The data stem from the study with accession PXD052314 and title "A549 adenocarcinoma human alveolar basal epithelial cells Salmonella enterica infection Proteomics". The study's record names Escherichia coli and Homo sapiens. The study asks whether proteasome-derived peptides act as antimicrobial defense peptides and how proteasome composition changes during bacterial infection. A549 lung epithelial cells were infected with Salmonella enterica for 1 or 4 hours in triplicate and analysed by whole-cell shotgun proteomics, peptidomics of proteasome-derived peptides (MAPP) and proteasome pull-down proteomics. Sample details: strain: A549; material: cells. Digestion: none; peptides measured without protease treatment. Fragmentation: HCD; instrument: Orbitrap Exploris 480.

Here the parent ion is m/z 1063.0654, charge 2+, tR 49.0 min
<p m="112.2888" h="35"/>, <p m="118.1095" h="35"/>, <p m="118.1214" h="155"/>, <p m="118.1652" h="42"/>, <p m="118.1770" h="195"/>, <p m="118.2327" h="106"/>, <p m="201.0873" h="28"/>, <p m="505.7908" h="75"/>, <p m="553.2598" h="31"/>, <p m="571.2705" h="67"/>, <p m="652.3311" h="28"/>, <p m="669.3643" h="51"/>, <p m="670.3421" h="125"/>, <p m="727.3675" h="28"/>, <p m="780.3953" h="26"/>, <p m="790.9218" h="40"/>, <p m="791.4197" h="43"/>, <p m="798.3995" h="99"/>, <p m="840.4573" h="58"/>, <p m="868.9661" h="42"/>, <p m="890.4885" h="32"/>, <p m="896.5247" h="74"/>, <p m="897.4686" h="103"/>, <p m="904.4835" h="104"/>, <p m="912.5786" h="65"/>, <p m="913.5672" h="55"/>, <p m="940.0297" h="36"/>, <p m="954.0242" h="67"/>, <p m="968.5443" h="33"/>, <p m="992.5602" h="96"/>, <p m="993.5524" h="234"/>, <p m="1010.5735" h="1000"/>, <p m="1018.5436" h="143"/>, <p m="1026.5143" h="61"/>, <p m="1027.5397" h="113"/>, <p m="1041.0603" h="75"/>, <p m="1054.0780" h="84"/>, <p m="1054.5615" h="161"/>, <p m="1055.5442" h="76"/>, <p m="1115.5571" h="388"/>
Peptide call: RRLAPITSDPTEATAVGAVEA [fairly confident, 90%]
Modifications: none; Molecular formula: C90H153N27O32; Explained intensity: 59%; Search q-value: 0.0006; Taxon: Homo sapiens
Marked peaks:
201.09: y2-H2O
571.27: internal-PTEATA
669.36: b12^2
790.92: b15^2
791.42: b15^2 M+1
840.46: b16^2
868.97: b17^2
904.48: b18^2
954.02: b19^2
992.56: b9-H2O
993.55: b9-NH3
1010.57: b9
1018.54: b20^2
1054.56: precursor-NH3^2
1115.56: y12